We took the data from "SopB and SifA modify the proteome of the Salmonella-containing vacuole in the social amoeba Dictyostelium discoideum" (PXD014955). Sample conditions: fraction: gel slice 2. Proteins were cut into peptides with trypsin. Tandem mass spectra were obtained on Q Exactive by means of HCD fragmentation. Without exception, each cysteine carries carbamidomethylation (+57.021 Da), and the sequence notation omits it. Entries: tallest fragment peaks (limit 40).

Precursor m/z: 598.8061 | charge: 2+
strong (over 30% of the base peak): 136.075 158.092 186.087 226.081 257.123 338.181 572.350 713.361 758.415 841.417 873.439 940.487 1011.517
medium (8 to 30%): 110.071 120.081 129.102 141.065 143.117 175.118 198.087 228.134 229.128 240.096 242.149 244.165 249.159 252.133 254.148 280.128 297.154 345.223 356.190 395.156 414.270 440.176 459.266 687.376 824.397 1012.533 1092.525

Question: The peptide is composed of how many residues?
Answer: Its length is 10 residues.

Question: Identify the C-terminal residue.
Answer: Arginine [R].

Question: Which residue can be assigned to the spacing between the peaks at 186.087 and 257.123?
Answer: The two peaks differ by 71.036; this matches alanine (A), residue mass 71.037.

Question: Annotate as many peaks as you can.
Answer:
y1 175.118
y2 338.181
y5 713.361
y6 841.417
y7 940.487
y8 1011.517
b2 186.087
b3 257.123
b4 356.190
y6-NH3 824.397
b3-NH3 240.096
a2 158.092
a3 229.128
int VQ 228.134
int QI 242.149
imm(F) 120.081
imm(Y) 136.075

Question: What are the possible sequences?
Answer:
1. NAAVQIFDYR (prob. 99%)

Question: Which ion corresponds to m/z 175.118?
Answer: The peak at m/z 175.118 is assigned to y1, which represents the last residue (R), charge 1+.

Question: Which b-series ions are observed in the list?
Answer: b2, b3 and b4.

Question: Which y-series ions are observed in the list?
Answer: y1, y2, y5, y6, y7 and y8.

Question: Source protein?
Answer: Major vault protein beta (mvpB, P54659, Dictyostelium discoideum), residues 466 to 475.